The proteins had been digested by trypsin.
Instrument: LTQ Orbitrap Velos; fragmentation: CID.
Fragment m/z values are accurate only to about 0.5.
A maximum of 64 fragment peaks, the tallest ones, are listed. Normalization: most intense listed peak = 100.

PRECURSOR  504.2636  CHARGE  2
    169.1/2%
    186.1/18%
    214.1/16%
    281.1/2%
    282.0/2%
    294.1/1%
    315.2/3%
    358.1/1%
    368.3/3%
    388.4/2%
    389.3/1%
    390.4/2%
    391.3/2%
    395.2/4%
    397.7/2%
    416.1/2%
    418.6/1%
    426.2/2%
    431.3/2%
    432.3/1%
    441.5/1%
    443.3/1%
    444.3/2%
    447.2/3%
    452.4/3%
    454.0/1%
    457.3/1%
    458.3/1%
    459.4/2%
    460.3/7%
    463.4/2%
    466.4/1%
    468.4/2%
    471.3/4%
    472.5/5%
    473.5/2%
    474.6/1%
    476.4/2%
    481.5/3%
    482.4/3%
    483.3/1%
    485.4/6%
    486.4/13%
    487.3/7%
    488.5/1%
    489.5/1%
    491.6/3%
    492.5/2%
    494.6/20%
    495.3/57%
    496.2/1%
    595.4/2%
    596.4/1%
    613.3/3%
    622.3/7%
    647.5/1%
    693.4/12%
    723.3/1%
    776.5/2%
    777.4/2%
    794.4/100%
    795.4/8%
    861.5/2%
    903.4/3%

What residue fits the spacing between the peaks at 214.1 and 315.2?
The two peaks differ by 101.1; this matches threonine (T), residue mass 101.0.

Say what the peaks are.
395.2 = y3+ | 622.3 = y5+ | 693.4 = y6+ | 794.4 = y7+ | 447.2 = y8++ | 214.1 = b2+ | 315.2 = b3+ | 613.3 = b6+ | 861.5 = b8+ | 776.5 = y7-H2O+ | 777.4 = y7-NH3+ | 368.3 = b4-H2O+ | 186.1 = a2+ | 495.3 = precursor-H2O++ | 795.4 = y7+ iso1

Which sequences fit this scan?
NVTANLTM[Oxidation]K (99%)